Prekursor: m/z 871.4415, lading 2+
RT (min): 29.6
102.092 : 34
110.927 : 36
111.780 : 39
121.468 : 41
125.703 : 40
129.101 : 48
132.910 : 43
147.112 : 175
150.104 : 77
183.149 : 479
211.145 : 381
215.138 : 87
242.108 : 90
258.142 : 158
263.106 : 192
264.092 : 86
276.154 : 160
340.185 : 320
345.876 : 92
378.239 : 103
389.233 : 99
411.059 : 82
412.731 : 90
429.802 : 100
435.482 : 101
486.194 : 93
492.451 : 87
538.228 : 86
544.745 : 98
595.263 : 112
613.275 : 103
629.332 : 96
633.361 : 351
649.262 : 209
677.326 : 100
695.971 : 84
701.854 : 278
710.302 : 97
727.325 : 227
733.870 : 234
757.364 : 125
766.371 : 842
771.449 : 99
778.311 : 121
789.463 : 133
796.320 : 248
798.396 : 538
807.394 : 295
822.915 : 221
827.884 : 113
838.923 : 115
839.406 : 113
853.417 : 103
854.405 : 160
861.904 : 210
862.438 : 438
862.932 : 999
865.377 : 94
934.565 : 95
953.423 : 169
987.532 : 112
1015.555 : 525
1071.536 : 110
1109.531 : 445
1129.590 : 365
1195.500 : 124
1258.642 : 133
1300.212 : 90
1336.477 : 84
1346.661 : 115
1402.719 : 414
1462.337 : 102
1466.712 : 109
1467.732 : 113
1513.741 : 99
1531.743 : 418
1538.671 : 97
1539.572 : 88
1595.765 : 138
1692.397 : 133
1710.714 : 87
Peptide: PIEGSENPERPFLEK
Confidence: confident, 99%
Modified residues: none | Calculated mass: 1740.8683 Da | Matched intensity: 66% | Bond coverage: 11 of 14
Identified fragments:
147.112,y1 +K
276.154,y2 +E
389.233,y3 +L
633.361,y5 +PF
789.463,y6 +R
1015.555,y8 +PE
1129.590,y9 +N
1258.642,y10 +E
1402.719,y12 +GS
701.854,y12++
1531.743,y13 +E
766.371,y13++
822.915,y14++ +I
211.145,b2 +PI
340.185,b3 +E
613.275,b6 +GSE
727.325,b7 +N
953.423,b9 +PE
1109.531,b10 +R
677.326,b12++ +PF
1466.712,b13 +L
733.870,b13++
1595.765,b14 +E
798.396,b14++
129.101,y1-H2O
258.142,y2-H2O
771.449,y6-H2O
1513.741,y13-H2O
757.364,y13-H2O++
595.263,b6-H2O
710.302,b7-NH3
183.149,a2
862.438,precursor-H2O++
862.932,precursor-NH3++

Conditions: Conditions of this sample: run type: standard. The peptide ions were fragmented by HCD. Material: synthetic peptides.